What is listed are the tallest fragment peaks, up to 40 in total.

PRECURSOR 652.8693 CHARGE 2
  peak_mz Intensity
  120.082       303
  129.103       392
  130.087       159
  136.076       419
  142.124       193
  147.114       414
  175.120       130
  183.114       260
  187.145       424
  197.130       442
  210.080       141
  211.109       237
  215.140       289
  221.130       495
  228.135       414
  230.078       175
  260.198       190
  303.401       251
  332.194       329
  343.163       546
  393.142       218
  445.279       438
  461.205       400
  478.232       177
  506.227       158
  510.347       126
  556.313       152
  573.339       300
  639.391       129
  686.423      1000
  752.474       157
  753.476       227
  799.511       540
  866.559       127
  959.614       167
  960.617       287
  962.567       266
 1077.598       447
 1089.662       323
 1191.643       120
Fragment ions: 129.10 y1-18, 130.09 y1-17, 136.08 immonium Y, 147.11 y1, 211.11 b2-17, 228.14 b2, 230.08 internal ND, 332.19 y3, 343.16 b3, 393.14 internal NDY, 445.28 y4, 478.23 a4, 506.23 b4, 556.31 y5-17, 573.34 y5, 686.42 y6, 799.51 y7, 962.57 y8, 1077.60 y9, 1191.64 y10
Possible peptides:
1) LNDYILQLGQK: very strong
Molecular formula: C59H97N15O18; Precursor mass error: +8.0 ppm; Share of listed intensity explained: 58%; Backbone bonds with an ion: 9 of 10; Protein match: SD07787p (Mipep, Q8T8Q1); Position in protein: 189-199; Neutral mass: 1303.724 Da; Stretches of unproven order: G9-Q10

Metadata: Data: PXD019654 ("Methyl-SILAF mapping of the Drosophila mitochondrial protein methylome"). The sample was sourced from Drosophila melanogaster. enzyme=trypsin. MS2 fragmentation method: HCD.